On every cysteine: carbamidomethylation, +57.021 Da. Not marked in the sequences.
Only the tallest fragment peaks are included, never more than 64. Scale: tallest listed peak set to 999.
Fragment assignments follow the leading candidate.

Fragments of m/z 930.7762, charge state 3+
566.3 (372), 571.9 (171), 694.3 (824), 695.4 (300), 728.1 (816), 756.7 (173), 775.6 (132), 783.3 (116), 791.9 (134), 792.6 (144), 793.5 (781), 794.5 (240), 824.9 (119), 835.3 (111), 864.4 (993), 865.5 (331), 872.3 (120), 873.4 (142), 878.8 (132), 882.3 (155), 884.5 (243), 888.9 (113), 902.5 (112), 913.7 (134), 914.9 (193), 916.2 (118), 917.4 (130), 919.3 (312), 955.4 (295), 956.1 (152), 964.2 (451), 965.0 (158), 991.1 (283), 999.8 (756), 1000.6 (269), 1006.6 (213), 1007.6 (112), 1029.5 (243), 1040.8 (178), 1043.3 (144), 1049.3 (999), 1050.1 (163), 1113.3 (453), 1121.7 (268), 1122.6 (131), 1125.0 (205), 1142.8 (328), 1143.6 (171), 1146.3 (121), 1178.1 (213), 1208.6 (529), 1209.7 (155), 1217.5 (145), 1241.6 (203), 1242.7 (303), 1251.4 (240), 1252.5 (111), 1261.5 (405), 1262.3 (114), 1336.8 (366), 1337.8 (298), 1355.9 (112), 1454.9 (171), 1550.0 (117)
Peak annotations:
- 566.3: y4
- 694.3: y5 +Q
- 793.5: y6 +V
- 864.4: y7 +A
- 1006.6: y9 +AA
- 1121.7: y10 +D
- 1208.6: y11 +S
- 1336.8: y12 +Q
- 775.6: y14^2 +NV
- 824.9: y15^2 +V
- 1029.5: b8
- 571.9: b9^2 +I
- 1241.6: b10 +V
- 1454.9: b12 +NV
- 728.1: b12^2
- 791.9: b13^2 +Q
- 964.2: b17^2
- 999.8: b18^2 +A
- 1049.3: b19^2 +V
- 1113.3: b20^2 +Q
- 1251.4: b22^2 +EF
- 695.4: y5 isotope
- 794.5: y6 isotope
- 865.5: y7 isotope
- 1007.6: y9 isotope
- 1122.6: y10 isotope
- 1209.7: y11 isotope
- 1337.8: y12 isotope
Sequences that fit:
  DFRDGFYQIVNVQSDAAAVQEFDR	almost certain, 99%
PTMs: none
Calculated monoisotopic mass: 2789.3045 Da
Precursor mass error: +0.8 ppm
Share of listed intensity explained: 63%
Observed mass: 2789.307 Da
Peptide ends: one end was not made by the enzyme
Order taken from the database: D1-Q8, N11-V12, E21-F22, D23-R24

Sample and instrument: The origin of the sample is Bacillus subtilis subsp. subtilis str. 168. The sample: strain: 168 trp+; material: cells (intracellular proteins); extract: Arg-C digest; method: LTQ Orbitrap Elite, CID. Fragmentation = CID. Low-resolution MS/MS; allow 0.5 m/z on fragment masses.